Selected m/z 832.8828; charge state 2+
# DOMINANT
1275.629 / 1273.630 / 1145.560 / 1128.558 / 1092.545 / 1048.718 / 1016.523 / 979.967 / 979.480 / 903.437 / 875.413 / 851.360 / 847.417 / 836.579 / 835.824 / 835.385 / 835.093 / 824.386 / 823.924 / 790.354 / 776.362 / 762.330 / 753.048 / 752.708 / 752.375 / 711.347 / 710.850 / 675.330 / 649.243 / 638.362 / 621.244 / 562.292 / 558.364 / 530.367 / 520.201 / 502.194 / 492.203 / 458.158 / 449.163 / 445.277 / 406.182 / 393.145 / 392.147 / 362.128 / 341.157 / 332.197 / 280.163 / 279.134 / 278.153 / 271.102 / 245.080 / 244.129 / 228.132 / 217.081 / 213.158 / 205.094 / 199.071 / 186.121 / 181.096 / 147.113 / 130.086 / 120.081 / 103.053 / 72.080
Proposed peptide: DEFGAELLDGGPWMK
Probability correct: 99%
Mods: none
Elemental formula: C75H109N17O24S
Theoretical neutral mass: 1663.7552 Da
Precursor mass error: -2.5 ppm
Explained intensity: 47%
Cleavages seen: 10 of 14
Source protein: Isocitrate dehydrogenase [NADP] (icd, Q88FS2)
Taxon: Pseudomonas putida
Measured neutral mass: 1663.751 Da
Order not fixed by the main ion series: D1-E2, G10-W13
Fragment assignments:
imm(F): 120.08
y1-NH3: 130.09
y1: 147.11
a2: 217.08
b2: 245.08
y2: 278.15
b3: 392.15
b4: 449.16
b5-H2O: 502.19
b5: 520.20
b6: 649.24
y6: 675.33
y13 2+: 710.85
y13 2+ 13C: 711.35
b7: 762.33
y7: 790.35
precursor-NH3 2+: 824.39
a8: 847.42
b8: 875.41
y8: 903.44
y9: 1016.52
y10-NH3: 1128.56
y10: 1145.56
y12: 1273.63

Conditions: The sample originates from Pseudomonas putida KT2440. Cell pellet proteins extracted, quantified by BioRad DC assay, reduced, alkylated, trypsin digested; 20 ug peptides analysed on Agilent 1290 UHPLC coupled to 6550 iFunnel Q-TOF. Experimental condition: strain: KT2440; material: cell pellet; time: 10 hours. Protein cleavage by trypsin. The mass spectrometer was 6550 iFunnel Q-TOF LC/MS.